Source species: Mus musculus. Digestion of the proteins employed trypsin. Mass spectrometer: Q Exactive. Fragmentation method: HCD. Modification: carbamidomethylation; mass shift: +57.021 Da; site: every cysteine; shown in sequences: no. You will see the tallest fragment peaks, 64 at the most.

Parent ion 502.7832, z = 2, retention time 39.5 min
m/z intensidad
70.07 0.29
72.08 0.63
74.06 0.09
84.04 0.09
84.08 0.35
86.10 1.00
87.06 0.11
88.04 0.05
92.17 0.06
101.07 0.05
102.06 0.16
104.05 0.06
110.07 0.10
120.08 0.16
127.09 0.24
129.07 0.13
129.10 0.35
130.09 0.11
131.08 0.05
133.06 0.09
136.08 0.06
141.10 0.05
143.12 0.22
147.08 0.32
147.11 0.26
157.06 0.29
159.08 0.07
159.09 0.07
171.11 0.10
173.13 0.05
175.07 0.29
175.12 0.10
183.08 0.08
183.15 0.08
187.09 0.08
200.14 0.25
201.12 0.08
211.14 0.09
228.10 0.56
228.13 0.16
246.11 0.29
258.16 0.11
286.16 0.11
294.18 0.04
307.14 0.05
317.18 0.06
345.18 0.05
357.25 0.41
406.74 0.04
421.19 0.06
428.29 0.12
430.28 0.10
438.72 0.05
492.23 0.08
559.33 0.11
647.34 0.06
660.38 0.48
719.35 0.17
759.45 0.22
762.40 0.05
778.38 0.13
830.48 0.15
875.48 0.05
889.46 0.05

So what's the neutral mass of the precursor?
Using (m/z − 1.00728) × 2, the mass is 1003.552 Da.

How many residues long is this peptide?
Residue count: 10.

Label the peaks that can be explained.
y1 +K = 147.11, y3 +PI = 357.25, y4 +A = 428.29, y5 +M = 559.33, y6 +T = 660.38, y7 +V = 759.45, y8 +A = 830.48, b2 +SS = 175.07, b3 +A = 246.11, b4 +V = 345.18, y1-H2O = 129.10, y1-NH3 = 130.09, y8-H2O(2+) = 406.74, b2-H2O = 157.06, b3-H2O = 228.10, a2 = 147.08, a4 = 317.18, internal SA-CO = 131.08, internal AV-CO = 143.12, internal SA = 159.08, internal AV = 171.11, internal VT-CO = 173.13, internal PI-CO = 183.15, internal VT = 201.12, internal PI = 211.14, Imm-P = 70.07, Imm-V = 72.08, Imm-T = 74.06, Imm-K-NH3 = 84.08, Imm-L/I = 86.10, Imm-M = 104.05

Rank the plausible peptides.
SSAVTMAPIK
Estimated confidence: 0.99